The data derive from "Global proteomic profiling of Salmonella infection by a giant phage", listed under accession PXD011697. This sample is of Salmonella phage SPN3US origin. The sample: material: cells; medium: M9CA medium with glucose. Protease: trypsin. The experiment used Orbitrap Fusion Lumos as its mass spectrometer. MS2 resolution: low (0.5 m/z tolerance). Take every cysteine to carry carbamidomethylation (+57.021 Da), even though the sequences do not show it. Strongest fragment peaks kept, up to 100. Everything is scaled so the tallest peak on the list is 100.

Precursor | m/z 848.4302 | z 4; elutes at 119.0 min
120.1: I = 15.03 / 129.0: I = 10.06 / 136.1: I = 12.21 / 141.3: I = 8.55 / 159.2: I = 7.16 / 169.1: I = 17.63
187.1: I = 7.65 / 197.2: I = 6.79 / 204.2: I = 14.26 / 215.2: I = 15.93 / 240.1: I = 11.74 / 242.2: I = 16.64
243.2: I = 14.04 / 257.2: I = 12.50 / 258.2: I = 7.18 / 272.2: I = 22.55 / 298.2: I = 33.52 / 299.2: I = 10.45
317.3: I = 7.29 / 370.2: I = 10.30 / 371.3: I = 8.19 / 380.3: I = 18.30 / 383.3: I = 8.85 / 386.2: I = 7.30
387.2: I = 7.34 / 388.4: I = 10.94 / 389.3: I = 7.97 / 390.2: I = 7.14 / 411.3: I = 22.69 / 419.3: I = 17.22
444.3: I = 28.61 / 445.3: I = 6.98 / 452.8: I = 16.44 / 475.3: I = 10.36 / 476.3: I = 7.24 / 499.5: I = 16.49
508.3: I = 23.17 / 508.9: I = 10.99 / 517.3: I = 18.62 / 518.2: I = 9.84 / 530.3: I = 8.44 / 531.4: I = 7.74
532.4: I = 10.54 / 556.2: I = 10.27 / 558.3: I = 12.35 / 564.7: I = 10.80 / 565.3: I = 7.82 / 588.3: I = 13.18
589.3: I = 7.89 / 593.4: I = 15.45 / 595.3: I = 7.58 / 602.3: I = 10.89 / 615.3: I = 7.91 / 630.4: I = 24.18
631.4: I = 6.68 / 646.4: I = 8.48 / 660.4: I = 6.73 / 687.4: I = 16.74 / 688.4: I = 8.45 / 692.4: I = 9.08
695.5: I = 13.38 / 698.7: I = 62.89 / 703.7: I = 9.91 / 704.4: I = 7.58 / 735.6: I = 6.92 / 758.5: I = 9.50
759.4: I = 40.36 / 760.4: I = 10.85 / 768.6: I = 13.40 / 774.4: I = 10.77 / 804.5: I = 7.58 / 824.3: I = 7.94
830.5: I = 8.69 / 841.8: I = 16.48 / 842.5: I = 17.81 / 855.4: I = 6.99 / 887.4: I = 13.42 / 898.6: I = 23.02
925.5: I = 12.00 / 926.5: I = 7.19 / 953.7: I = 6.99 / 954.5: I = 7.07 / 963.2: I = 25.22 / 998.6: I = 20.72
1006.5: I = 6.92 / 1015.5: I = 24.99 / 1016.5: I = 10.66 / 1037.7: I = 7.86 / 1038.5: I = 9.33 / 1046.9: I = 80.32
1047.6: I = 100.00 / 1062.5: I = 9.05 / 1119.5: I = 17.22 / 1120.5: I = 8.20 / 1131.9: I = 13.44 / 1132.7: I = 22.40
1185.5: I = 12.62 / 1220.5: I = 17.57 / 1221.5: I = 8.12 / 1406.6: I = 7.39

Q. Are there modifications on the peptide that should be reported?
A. Yes, this peptide carries oxidation on M4.

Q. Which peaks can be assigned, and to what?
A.
| m/z | ion |
|---|---|
| 272.2 | y2+ +PR |
| 419.3 | y3+ +F |
| 532.4 | y4+ +L |
| 695.5 | y5+ +Y |
| 824.3 | y6+ +E |
| 925.5 | y7+ +T |
| 1062.5 | y8+ +H |
| 1119.5 | y9+ +G |
| 1220.5 | y10+ +T |
| 1406.6 | y12+ +SV |
| 768.6 | y13++ +E |
| 841.8 | y14++ +F |
| 898.6 | y15++ +L |
| 963.2 | y16++ +E |
| 998.6 | y17++ +A |
| 1046.9 | y18++ +P |
| 698.7 | y18+++ |
| 242.2 | b2+ +LQ |
| 370.2 | b3+ +Q |
| 517.3 | b4+ +M[+15.9949] |
| 630.4 | b5+ +L |
| 759.4 | b6+ +E |
| 887.4 | b7+ +Q |
| 1015.5 | b8+ +Q |
| 855.4 | b15++ |
| 120.1 | imm(F) |
| 136.1 | imm(Y) |
| 631.4 | b5+ iso1 |
| 760.4 | b6+ iso1 |
| 926.5 | y7+ iso1 |
| 1016.5 | b8+ iso1 |
| 1120.5 | y9+ iso1 |
| 1221.5 | y10+ iso1 |

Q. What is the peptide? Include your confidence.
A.
* LQQM[+15.9949]LEQQLGLPAELFESVTGHTEYLFPR 99%

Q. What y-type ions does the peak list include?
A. y2, y3, y4, y5, y6, y7, y8, y9, y10, y12, y13, y14, y15, y16, y17 and y18.